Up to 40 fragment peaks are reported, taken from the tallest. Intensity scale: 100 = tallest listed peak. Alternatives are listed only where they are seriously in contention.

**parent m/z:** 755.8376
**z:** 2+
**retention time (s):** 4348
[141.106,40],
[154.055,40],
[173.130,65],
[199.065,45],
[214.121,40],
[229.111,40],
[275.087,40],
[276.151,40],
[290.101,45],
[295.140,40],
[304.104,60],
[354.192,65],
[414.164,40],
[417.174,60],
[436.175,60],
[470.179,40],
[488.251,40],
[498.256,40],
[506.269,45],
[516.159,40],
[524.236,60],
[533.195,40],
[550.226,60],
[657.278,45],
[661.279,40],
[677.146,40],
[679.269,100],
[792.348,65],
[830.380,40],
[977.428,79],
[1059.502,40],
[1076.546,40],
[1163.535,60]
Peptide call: LSM(+15.99)SVNALENC(+57.02)EK
Reliability: 0.99
Alternatives: none
Mods: oxidation on M3 and carbamidomethylation on C11
Elemental formula: C60H103N17O24S2
Calculated mass: 1509.6803 Da
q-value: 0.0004
Protein: 6-phosphogluconolactonase (pgl, O25730)
Location: 169-181
Species: Helicobacter pylori
Measured neutral mass: 1509.661 Da
Order not shown by the fragments: L1-M3, S4-V5, N6-A7, E12-K13
Matched peaks: 173.130 -> a2 | 276.151 -> y2 | 417.174 -> b4-H2O | 436.175 -> y3 | 533.195 -> y4-NH3 | 550.226 -> y4 | 679.269 -> y5 | 792.348 -> y6 | 977.428 -> y8 | 1163.535 -> y10

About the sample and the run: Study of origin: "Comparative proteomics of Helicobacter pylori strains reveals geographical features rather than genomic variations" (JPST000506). For digestion, trypsin was used.